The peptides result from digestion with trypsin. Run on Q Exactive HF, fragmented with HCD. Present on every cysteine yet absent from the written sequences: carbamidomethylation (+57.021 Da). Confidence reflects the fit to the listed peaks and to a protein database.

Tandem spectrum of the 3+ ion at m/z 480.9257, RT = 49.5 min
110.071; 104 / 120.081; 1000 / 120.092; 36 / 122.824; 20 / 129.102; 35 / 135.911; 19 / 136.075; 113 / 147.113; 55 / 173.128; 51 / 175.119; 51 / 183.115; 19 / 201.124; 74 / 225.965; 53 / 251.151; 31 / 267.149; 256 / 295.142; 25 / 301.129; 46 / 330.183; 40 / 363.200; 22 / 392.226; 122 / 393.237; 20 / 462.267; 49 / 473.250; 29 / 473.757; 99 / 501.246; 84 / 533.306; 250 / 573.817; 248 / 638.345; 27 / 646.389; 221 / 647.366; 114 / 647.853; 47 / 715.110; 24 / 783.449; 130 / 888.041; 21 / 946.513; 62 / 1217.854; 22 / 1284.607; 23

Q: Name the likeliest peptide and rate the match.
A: FFSLYHIAVSTR - 0.99

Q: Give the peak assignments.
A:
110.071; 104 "H immonium" / 120.081; 1000 "F immonium" / 120.092; 36 "?" / 122.824; 20 "?" / 129.102; 35 "?" / 135.911; 19 "?" / 136.075; 113 "Y immonium" / 147.113; 55 "?" / 173.128; 51 "int(SL-CO)" / 175.119; 51 "y1" / 183.115; 19 "int(SL-H2O)" / 201.124; 74 "int(SL)" / 225.965; 53 "?" / 251.151; 31 "int(HI)" / 267.149; 256 "a2" / 295.142; 25 "b2" / 301.129; 46 "int(YH)" / 330.183; 40 "?" / 363.200; 22 "y3" / 392.226; 122 "y7 2+" / 393.237; 20 "?" / 462.267; 49 "y4" / 473.250; 29 "?" / 473.757; 99 "y8 2+" / 501.246; 84 "int(SLYH)" / 533.306; 250 "y5" / 573.817; 248 "y10 2+" / 638.345; 27 "y11-H2O 2+" / 646.389; 221 "y6" / 647.366; 114 "?" / 647.853; 47 "?" / 715.110; 24 "?" / 783.449; 130 "y7" / 888.041; 21 "?" / 946.513; 62 "y8" / 1217.854; 22 "?" / 1284.607; 23 "?"

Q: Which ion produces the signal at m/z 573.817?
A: m/z 573.817 represents y10 2+, namely the last 10 residues (SLYHIAVSTR), charge 2+.